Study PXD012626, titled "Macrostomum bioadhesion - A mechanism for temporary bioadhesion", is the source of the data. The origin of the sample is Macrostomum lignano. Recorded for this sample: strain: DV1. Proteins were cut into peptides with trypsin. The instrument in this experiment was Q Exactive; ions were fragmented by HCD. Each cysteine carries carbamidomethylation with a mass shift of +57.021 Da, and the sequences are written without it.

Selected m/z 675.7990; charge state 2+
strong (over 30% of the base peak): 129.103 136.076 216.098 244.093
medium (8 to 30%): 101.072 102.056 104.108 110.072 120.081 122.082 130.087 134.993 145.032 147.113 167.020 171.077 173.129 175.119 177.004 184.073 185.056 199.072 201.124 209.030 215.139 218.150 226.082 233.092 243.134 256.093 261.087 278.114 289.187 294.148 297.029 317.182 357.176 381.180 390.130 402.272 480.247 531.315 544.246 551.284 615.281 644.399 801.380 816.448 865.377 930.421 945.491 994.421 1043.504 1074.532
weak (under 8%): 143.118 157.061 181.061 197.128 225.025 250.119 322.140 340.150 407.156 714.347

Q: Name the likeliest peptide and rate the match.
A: NELESYAYSM[Oxidation]K
Assignment confidence: near certain, 99%
Also possible: none found

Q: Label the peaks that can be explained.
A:
mz,ion
136.076,Y immonium
244.093,b2
216.098,a2
129.103,y1-H2O
102.056,E immonium
226.082,b2-H2O
357.176,b3
381.180,y3
147.113,y1
801.380,y7-CH4SO
930.421,y8-CH4SO
1043.504,y9-CH4SO
865.377,y7
130.087,y1-NH3
544.246,y4
615.281,y5
294.148,y2
317.182,y3-CH4SO
480.247,y4-CH4SO
994.421,y8
551.284,y5-CH4SO
322.140,int(SYA)
340.150,b3-NH3
714.347,y6-CH4SO
Likely co-fragmented peptide: YNEEGDIELAAK/2 at m/z 676.32, with y2 218.150, b2 278.114, y3 289.187, y4 402.272, b3 407.156, y5 531.315, y6 644.399, y8 816.448, y9 945.491, y10 1074.532